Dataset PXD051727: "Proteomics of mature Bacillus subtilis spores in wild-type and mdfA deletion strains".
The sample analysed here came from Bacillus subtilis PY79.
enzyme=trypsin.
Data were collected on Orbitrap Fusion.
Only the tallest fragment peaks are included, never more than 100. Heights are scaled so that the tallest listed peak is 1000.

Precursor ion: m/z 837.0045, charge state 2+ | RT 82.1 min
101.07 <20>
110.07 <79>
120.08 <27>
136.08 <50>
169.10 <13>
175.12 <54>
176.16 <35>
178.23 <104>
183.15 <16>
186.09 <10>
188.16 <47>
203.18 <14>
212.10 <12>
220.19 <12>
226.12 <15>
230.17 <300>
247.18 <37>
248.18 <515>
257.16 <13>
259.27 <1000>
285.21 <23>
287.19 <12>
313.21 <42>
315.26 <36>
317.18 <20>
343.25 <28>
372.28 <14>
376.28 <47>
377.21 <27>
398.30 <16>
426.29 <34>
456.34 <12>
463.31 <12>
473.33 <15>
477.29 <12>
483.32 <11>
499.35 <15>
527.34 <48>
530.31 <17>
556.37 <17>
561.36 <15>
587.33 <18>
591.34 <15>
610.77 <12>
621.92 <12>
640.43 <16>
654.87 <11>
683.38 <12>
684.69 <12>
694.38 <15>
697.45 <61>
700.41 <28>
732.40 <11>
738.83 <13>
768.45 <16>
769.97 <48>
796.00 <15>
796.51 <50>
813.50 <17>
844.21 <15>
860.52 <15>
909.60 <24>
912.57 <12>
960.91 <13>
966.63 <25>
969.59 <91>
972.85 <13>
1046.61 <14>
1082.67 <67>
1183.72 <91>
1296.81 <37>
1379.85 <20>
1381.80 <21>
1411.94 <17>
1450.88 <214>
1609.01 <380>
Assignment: (tmt)-M(ox)LTIGVLGLQGAVR, probability 90%
Chemical formula: C71[13C]4H134N19[15N]O20S | Intensity explained: 25% | Cleavages seen: 9 of 13 | Organism: Bacillus subtilis | Stretches of unproven order: G8-L9, Q10-V13
Fragment ions: cleaved tag at 230.17; y12 at 1183.72; y10 at 969.59; y11 at 1082.67; b5-CH4SO at 697.45; y1 at 175.12; b6-CH4SO at 796.51; b3-CH4SO at 527.34; y13 at 1296.81; b2-CH4SO at 426.29; y7 at 700.41; b1 at 377.21; b8-CH4SO at 966.63; b7-CH4SO at 909.60; b12-H2O at 1381.80; immonium Q at 101.07; y8 at 813.50; y5 at 530.31; b4-CH4SO at 640.43; b6 at 860.52; b3 at 591.34; y2-NH3 at 257.16; y9 at 912.57; y7-NH3 at 683.38